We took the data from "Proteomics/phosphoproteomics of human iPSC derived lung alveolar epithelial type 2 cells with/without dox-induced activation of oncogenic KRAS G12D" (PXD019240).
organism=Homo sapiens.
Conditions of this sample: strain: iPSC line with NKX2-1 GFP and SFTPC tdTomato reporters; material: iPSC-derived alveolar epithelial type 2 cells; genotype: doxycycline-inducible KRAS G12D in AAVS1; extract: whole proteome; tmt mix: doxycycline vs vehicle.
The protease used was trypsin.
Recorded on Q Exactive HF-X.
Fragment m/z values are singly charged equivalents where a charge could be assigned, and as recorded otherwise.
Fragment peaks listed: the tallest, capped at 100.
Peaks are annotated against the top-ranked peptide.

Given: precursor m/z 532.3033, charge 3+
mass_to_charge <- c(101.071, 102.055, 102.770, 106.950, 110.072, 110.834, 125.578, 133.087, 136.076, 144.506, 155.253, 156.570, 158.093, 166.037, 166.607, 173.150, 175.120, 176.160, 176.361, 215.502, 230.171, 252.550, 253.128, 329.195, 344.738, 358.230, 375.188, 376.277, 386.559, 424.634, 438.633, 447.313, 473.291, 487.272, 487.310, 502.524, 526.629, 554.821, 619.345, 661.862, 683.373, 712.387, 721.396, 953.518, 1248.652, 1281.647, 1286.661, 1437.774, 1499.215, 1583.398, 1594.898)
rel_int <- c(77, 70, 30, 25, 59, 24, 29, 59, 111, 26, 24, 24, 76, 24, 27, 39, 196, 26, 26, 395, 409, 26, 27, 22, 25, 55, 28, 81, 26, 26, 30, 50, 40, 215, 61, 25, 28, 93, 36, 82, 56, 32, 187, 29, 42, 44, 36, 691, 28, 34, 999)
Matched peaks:
- imm. Q, 101.071
- imm. E, 102.055
- imm. Y, 136.076
- y1-NH3, 158.093
- y1, 175.120
- tag ion, 230.171
- y4^2+, 344.738
- b1, 358.230
- y6^2+, 473.291
- b2, 487.272
- p-NH3^3+, 526.629
- y7^2+, 554.821
- y8^2+, 619.345
- p, 1594.898
Candidates, best first: {"(+229.16)-QEYQEK(+229.16)GVR": "99%"}
Mods: a TMT 6/10/11-plex tag on the N-terminus and a TMT 6/10/11-plex tag on K6 | Molecular formula: C64[13C]8H117N17[15N]2O21 | Calculated monoisotopic mass: 1593.8881 Da | Error: +0.0 ppm | Share of listed intensity explained: 49% | Backbone bonds with an ion: 5 of 8 | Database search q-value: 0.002 | Organism: Homo sapiens | Measured neutral mass: 1593.888 Da | Order not shown by the fragments: Q4-E5, K6-V8